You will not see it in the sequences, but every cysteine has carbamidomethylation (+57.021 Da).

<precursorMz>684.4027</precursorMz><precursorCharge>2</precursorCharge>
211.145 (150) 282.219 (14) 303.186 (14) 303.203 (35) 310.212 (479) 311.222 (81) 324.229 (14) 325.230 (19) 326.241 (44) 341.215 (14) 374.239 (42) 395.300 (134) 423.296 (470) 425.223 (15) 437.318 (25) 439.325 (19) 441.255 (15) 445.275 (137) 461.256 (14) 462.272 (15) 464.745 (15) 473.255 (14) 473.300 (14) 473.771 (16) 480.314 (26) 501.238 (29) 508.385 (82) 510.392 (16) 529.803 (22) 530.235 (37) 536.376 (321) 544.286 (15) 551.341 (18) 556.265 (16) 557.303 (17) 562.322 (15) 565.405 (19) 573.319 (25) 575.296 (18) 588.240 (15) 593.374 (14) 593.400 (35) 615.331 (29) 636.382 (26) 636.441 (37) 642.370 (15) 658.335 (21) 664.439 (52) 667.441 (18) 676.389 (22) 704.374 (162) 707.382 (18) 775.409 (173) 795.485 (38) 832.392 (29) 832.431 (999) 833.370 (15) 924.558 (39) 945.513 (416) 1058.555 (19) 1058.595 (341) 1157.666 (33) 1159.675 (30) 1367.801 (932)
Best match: PLVLLGAMQAAGVK, 99%
Modifications: none; Elemental formula: C62H110N16O16S; Calculated monoisotopic mass: 1366.8006 Da; Mass error: -7.2 ppm; Share of listed intensity explained: 87%; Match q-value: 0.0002; Source protein: UDP-glucose 4-epimerase (Amuc_1125, B2UR66); Position in protein: 98-111; Precursor neutral mass: 1366.791 Da; Order not fixed by the main ion series: P1-L2, G12-K14
Marked peaks:
211.145 (150)(b2) 282.219 (14)(a3) 303.186 (14)(?) 303.203 (35)(y3) 310.212 (479)(b3) 311.222 (81)(?) 324.229 (14)(?) 325.230 (19)(?) 326.241 (44)(internal LVL) 341.215 (14)(?) 374.239 (42)(y4) 395.300 (134)(a4) 423.296 (470)(b4) 425.223 (15)(?) 437.318 (25)(?) 439.325 (19)(internal LVLL) 441.255 (15)(?) 445.275 (137)(y5) 461.256 (14)(?) 462.272 (15)(?) 464.745 (15)(y10-NH3 2+) 473.255 (14)(y10 2+) 473.300 (14)(?) 473.771 (16)(?) 480.314 (26)(?) 501.238 (29)(?) 508.385 (82)(a5) 510.392 (16)(?) 529.803 (22)(y11 2+) 530.235 (37)(?) 536.376 (321)(b5) 544.286 (15)(?) 551.341 (18)(?) 556.265 (16)(?) 557.303 (17)(?) 562.322 (15)(?) 565.405 (19)(a6) 573.319 (25)(?) 575.296 (18)(?) 588.240 (15)(?) 593.374 (14)(?) 593.400 (35)(b6) 615.331 (29)(?) 636.382 (26)(?) 636.441 (37)(a7) 642.370 (15)(?) 658.335 (21)(?) 664.439 (52)(b7) 667.441 (18)(?) 676.389 (22)(?) 704.374 (162)(y7) 707.382 (18)(?) 775.409 (173)(y8) 795.485 (38)(b8) 832.392 (29)(?) 832.431 (999)(y9) 833.370 (15)(?) 924.558 (39)(?) 945.513 (416)(y10) 1058.555 (19)(?) 1058.595 (341)(y11) 1157.666 (33)(y12) 1159.675 (30)(?) 1367.801 (932)(p)

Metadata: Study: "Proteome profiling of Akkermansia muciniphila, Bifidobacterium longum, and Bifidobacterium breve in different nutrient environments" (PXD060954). Organism of origin: Akkermansia muciniphila ATCC BAA-835. The sample: strain: ATCC BAA-835; treatment: monoculture; medium: BHI base medium; material: cell pellet; time: 24 h. Digestion of the proteins employed trypsin. Acquisition was done on timsTOF Pro.